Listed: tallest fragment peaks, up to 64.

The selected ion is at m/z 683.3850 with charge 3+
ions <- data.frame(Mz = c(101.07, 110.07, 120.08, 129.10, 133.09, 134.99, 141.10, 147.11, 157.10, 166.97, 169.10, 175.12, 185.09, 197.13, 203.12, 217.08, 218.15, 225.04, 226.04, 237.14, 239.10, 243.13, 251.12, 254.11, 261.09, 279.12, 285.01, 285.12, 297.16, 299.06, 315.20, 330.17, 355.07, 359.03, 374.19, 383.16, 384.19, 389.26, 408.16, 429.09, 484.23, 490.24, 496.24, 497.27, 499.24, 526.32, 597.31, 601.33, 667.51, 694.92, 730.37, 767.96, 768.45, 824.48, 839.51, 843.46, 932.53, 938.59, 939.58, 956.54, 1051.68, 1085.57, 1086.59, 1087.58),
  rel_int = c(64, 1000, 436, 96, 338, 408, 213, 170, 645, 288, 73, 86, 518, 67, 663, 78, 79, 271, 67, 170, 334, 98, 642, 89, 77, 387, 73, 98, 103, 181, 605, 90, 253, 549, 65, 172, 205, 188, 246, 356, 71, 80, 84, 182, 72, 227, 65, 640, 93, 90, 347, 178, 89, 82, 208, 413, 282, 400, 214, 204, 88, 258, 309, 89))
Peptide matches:
1. SPSELFAQHIVTIVHHVK(+6) [probable]
Theoretical neutral mass: 2047.1310 Da
Mass error: +1.0 ppm
Bonds covered: 8 of 17
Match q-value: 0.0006
Fragment assignments: 101.07 is Imm-Q, 110.07 is Imm-H, 120.08 is Imm-F, 157.10 is a2, 185.09 is b2, 254.11 is b3-H2O, 330.17 is internal-SEL, 383.16 is b4-H2O, 389.26 is y3, 484.23 is internal-FAQH, 490.24 is b9-H2O++, 496.24 is b5-H2O, 499.24 is b9++, 526.32 is y4, 767.96 is y13++, 824.48 is y14++, 839.51 is y7, 932.53 is y16++, 938.59 is y8, 1051.68 is y9

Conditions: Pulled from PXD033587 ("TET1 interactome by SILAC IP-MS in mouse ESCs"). The specimen is from Mus musculus. The study asks whether TET1 has catalytic activity-independent functions at bivalent genes in mouse embryonic stem cells by mapping its protein interactome. FLAG-tagged TET1 immunoprecipitates were compared with empty-vector immunoprecipitates by SILAC, in two label-swapped biological replicates. Sample details: material: embryonic stem cells; silac mix: Tet1 FLAG IP (light) vs empty vector IP (heavy). The digestion used trypsin. Instrument = LTQ Orbitrap Velos; fragmentation = HCD.